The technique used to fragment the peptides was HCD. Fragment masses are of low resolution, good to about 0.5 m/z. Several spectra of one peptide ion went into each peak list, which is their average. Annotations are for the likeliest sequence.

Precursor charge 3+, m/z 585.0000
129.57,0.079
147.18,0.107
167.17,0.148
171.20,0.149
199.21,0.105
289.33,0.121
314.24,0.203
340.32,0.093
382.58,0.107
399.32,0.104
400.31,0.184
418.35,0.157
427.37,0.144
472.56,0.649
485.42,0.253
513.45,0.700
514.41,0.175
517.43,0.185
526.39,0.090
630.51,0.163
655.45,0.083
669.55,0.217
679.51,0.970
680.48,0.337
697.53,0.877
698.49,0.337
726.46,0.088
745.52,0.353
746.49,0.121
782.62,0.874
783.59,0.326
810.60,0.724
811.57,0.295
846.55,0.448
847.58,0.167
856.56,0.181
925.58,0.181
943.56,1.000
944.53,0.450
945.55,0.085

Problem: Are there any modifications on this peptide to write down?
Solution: None to report.

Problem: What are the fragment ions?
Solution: 943.56 (y9); 679.51 (b7-H2O); 697.53 (b7); 810.60 (b8); 513.45 (b5); 472.56 (y9^2+); 944.53 (y9 isotope); 846.55 (y8); 745.52 (y7); 698.49 (b7 isotope); 680.48 (b7-H2O isotope); 811.57 (b8 isotope); 485.42 (a5); 669.55 (a7); 517.43 (y5); 400.31 (b4); 925.58 (y9-H2O); 514.41 (b5 isotope); 847.58 (y8 isotope); 630.51 (y6); 418.35 (y4); 746.49 (y7 isotope); 289.33 (y3); 147.18 (y1)

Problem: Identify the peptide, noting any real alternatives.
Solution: {"RGVSLPSLPTDIVEAAK": "confident"}

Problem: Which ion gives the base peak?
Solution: The identity of the m/z 943.56 peak is y9: the last 9 residues (PTDIVEAAK), charge 1+.

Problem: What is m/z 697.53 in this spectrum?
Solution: m/z 697.53 is b7: the first 7 residues (RGVSLPS), charge 1+.

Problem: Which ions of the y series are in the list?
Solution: y1, y3, y4, y5, y6, y7, y8 and y9.